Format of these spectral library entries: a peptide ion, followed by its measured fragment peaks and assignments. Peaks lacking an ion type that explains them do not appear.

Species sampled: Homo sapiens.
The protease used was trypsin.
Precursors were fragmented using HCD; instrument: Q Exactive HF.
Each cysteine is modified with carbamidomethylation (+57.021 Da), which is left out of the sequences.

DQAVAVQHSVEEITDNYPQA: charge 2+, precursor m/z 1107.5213
136.08 50 immonium Y
198.12 83 int(PQ-CO)
201.09 58 y2-NH3
218.11 85 y2
226.12 490 int(PQ)
244.09 106 b2
298.14 155 y3-NH3
315.13 100 b3
315.17 999 y3
478.23 102 y4
849.43 64 b8
1018.50 62 b10-NH3
1035.52 75 b10
1164.56 68 b11
1165.56 76 b11 iso1
1275.62 57 b12-H2O
1293.62 172 b12
1406.69 103 b13
1736.82 80 b16
1899.88 76 b17
Est. probability: 99%

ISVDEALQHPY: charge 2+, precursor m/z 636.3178
136.08 335 immonium Y
173.13 999 a2
183.11 238 b2-H2O
201.12 888 b2
279.13 666 y2
282.18 284 b3-H2O
398.18 325 y3-H2O
416.19 541 y3
544.25 214 b5
657.34 253 y5
728.37 393 b7
857.42 238 y7
972.44 770 y8
1071.51 419 y9
1158.54 427 y10
Est. probability: 99%